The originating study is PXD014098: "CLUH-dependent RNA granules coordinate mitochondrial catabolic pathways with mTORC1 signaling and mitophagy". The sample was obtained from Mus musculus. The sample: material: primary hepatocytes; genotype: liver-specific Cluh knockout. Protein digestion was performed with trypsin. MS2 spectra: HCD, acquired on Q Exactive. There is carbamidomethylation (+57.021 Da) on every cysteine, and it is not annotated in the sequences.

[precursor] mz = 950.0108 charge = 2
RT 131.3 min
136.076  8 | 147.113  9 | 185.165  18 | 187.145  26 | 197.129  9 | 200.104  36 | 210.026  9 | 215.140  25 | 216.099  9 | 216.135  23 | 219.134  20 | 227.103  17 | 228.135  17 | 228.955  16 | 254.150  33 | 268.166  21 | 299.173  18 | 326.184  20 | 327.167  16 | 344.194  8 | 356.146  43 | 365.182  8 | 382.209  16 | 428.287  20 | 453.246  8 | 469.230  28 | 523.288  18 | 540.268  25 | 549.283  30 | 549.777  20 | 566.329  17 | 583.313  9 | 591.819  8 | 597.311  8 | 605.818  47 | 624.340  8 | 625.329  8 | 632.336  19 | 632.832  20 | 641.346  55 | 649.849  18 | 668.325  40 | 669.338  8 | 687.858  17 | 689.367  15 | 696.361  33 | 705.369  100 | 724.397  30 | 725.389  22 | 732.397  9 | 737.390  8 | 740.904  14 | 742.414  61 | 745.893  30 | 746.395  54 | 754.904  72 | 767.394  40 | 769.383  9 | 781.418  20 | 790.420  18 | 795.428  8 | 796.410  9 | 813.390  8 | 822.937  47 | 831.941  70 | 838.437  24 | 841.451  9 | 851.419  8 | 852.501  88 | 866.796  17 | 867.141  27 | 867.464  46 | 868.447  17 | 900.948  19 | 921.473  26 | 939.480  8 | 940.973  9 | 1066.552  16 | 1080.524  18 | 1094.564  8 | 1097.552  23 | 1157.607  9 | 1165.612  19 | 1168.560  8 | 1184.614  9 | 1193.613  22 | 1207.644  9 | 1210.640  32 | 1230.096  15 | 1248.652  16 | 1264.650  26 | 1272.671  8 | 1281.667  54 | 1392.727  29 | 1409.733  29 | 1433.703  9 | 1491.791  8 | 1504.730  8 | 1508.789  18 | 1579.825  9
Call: QSKPVTTPEEIAQVATIS
Probability: 99%
Could also be: none
PTMs: none | Calculated mass: 1897.9997 Da | Error: +3.9 ppm | Intensity explained: 61% | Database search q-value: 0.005 | From protein: 60 kDa heat shock protein, mitochondrial (Hspd1, P63038) | Location: 158-175 | Measured neutral mass: 1898.007 Da | Stretches of unproven order: Q1-S2, P4-T7, P8-E10, I17-S18
Ions assigned:
ion	m/z
b13²⁺	705.369
b14²⁺	754.904
b16-H2O²⁺	831.941
b7	742.414
b12²⁺	641.346
b12	1281.667
b14-NH3²⁺	746.395
b11²⁺	605.818
PEE internal	356.146
PEEIAQ internal	668.325
AQ internal	200.104
b13-H2O²⁺	696.361
b11	1210.640
b7-H2O	724.397
b14-H2O²⁺	745.893
b10²⁺	549.283
b13-NH3	1392.727
b13	1409.733
PEEI internal	469.230
TI-CO internal	187.145
b12-NH3	1264.650
TI internal	215.140
b10-H2O²⁺	540.268
b10	1097.552
SK internal	216.135
b7-NH3	725.389
b11-NH3	1193.613
y2	219.134
b12-NH3²⁺	632.832
b15-H2O²⁺	781.418
b3-H2O	326.184
b12-H2O²⁺	632.336
b5-NH3	523.288
AQV internal	299.173
b10-NH3	1080.524
b14	1508.789
b15²⁺	790.420
PE internal	227.103
QV internal	228.135
b3-NH3	327.167
b15	1579.825
y11	1157.607
PV internal	197.129
b2	216.099
b14-NH3	1491.791
b11-NH3²⁺	597.311
b3	344.194
b6-NH3	624.340